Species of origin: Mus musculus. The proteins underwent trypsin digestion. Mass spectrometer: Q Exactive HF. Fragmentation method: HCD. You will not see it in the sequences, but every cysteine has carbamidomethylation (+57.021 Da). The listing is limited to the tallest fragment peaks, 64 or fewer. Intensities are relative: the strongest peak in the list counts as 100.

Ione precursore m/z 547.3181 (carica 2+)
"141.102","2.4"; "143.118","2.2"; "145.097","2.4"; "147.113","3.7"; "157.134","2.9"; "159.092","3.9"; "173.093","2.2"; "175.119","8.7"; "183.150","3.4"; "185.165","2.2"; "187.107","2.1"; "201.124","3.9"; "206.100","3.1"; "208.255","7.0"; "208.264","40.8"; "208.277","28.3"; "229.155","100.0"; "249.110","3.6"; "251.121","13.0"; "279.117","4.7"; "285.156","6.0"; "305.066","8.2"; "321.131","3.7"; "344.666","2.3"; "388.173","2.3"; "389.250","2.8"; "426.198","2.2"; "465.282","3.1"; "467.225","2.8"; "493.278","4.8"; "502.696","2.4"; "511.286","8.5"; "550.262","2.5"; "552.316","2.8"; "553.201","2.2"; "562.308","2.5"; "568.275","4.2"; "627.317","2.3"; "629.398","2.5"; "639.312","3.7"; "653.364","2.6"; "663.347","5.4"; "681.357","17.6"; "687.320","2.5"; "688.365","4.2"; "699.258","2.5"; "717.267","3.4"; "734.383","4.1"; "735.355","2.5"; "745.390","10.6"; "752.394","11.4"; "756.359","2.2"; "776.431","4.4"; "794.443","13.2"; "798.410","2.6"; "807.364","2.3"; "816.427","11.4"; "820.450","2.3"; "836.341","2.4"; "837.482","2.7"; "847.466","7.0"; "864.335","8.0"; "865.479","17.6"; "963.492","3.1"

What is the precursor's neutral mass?
Subtract 1.00728 from the m/z and multiply the result by 2: 1092.622 Da.

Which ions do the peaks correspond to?
229.155 [y(2) +PL], 465.282 [b(4)], 552.316 [b(5) +S], 681.357 [b(6) +E], 794.443 [b(7) +L], 865.479 [b(8) +A], 663.347 [b(6)-H2O], 776.431 [b(7)-H2O], 847.466 [b(8)-H2O], 653.364 [a(6)], 837.482 [a(8)], 467.225 [HSEL internal]

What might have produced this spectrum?
ILTHSELAPL
Estimated confidence: 0.99

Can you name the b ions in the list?
b4, b5, b6, b7 and b8.